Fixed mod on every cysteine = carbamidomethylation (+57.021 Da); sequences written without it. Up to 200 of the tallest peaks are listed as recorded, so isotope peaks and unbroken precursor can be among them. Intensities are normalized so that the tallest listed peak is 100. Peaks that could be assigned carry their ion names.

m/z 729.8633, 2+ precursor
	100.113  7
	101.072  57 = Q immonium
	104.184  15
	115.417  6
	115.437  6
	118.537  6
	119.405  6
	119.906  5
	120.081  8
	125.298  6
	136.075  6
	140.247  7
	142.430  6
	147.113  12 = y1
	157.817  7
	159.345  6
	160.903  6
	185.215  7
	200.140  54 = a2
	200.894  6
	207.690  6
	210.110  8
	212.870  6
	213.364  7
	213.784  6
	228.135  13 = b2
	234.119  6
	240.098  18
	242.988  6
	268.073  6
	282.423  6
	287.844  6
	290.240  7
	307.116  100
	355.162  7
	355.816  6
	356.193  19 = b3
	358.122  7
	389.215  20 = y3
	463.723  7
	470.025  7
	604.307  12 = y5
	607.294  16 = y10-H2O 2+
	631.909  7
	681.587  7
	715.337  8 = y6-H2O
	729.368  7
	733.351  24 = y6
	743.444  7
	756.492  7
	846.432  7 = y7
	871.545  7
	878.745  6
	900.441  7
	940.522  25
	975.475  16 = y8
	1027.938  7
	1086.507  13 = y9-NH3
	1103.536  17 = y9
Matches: {"NLQQELESQNQK": 0.99}
Modifications: none
Theoretical neutral mass: 1457.7110 Da
Precursor error: +0.7 ppm
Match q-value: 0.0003
Protein match: Kinesin-like protein KIF23 (Kif23, E9Q5G3)
Location: 589-600
Organism: Mus musculus
Precursor neutral mass: 1457.712 Da

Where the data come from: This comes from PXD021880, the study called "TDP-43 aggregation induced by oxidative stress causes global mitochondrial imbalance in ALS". This one is from Mus musculus. The digestion used trypsin. Acquired on Q Exactive HF. Fragment m/z values are singly charged equivalents where a charge could be assigned, and as recorded otherwise.